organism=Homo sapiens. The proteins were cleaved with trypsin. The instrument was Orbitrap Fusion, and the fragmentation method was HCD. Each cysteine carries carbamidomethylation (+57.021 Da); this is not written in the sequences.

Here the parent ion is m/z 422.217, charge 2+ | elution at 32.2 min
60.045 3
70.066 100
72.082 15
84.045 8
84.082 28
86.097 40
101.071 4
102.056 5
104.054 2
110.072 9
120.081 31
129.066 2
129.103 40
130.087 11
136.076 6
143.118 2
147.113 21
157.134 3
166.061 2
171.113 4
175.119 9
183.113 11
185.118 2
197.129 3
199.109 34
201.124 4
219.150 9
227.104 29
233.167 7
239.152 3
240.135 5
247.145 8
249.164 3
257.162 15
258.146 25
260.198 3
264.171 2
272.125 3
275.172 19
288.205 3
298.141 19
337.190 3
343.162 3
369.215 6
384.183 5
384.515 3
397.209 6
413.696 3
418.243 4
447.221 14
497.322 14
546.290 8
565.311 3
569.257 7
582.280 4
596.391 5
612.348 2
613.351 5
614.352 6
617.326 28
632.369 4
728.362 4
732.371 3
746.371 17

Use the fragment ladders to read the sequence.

From precursor m/z 422.217 and charge 2+, the neutral mass comes to 842.419 Da.

y ladder (C-terminus first), start = water + proton (19.018):
y1 147.113: +128.095 = K
y2 275.172: +128.059 = Q
y4 447.221: +172.049 = a gap that could be D + G
y5 546.290: +99.069 = V
y6 617.326: +71.036 = A
y7 746.371: +129.045 = E
MH+ exceeds the last y ion by 97.06, corresponding to P

b series, read from the N-terminus, starting from a proton (1.007):
b2 227.104: +226.097 = a gap that could be E + P
b3 298.141: +71.037 = A
b4 397.209: +99.068 = V
b6 569.257: +172.048 = a gap that could be D + G
Beyond the last b ion, up to the whole peptide (MH+, less water): 256.16 = a gap that could be K + Q

From these steps alone: PEAV<172.048>QK.

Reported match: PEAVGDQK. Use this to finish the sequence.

172.048 = GD (calculated 172.048)
Peptide mass: 842.413 Da (calculated).

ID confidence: 99%
Marked peaks: 147.113 (y(1)) | 275.172 (y(2)) | 447.221 (y(4)) | 546.290 (y(5)) | 617.326 (y(6)) | 746.371 (y(7)) | 227.104 (b(2)) | 298.141 (b(3)) | 397.209 (b(4)) | 569.257 (b(6)) | 129.103 (y(1)-H2O) | 130.087 (y(1)-NH3) | 257.162 (y(2)-H2O) | 258.146 (y(2)-NH3) | 728.362 (y(7)-H2O) | 199.109 (a(2)) | 369.215 (a(4)) | 143.118 (internal AV-CO) | 171.113 (internal AV) | 272.125 (internal VGD) | 343.162 (internal AVGD) | 70.066 (immonium P) | 72.082 (immonium V) | 84.045 (immonium E-H2O) | 84.082 (immonium K-NH3) | 101.071 (immonium Q) | 102.056 (immonium E)